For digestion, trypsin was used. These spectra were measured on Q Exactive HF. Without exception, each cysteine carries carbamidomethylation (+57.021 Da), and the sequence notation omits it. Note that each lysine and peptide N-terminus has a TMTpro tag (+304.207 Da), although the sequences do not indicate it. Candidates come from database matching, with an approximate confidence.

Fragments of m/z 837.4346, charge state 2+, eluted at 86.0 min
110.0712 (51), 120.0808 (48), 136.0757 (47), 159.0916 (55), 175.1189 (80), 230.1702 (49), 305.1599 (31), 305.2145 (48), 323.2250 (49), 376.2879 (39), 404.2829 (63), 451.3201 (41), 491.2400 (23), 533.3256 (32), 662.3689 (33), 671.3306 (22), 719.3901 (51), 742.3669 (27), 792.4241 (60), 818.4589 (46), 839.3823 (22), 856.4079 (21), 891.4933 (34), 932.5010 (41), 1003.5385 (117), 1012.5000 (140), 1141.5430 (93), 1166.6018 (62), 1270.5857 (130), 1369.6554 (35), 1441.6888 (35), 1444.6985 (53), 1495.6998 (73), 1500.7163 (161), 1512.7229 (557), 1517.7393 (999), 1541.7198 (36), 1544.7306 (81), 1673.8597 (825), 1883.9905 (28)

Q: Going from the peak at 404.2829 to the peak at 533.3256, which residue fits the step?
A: Here the gap is 129.0427, a match for glutamate (E) with its residue mass of 129.0426.

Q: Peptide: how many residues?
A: Residue count: 11.

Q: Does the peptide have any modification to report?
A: No, there is none to report.

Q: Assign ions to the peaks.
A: 175.1189 = y1, 671.3306 = y4, 742.3669 = y5, 856.4079 = y6, 1012.5000 = y8, 1141.5430 = y9, 1270.5857 = y10, 404.2829 = b1, 533.3256 = b2, 662.3689 = b3, 719.3901 = b4, 818.4589 = b5, 932.5010 = b6, 1003.5385 = b7, 1166.6018 = b8, 305.1599 = y2-NH3, 491.2400 = y3-NH3, 839.3823 = y6-NH3, 376.2879 = a1, 1673.8597 = precursor, 120.0808 = imm. F, 136.0757 = imm. Y, 159.0916 = imm. W, 305.2145 = tag ion

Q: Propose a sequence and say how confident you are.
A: VEEGVNAYWFR 99%

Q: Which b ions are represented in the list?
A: b1, b2, b3, b4, b5, b6, b7 and b8.

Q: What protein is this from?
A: Immunoglobulin superfamily containing leucine-rich repeat protein 2 (Islr2, M0R4G0), residues 547 to 557.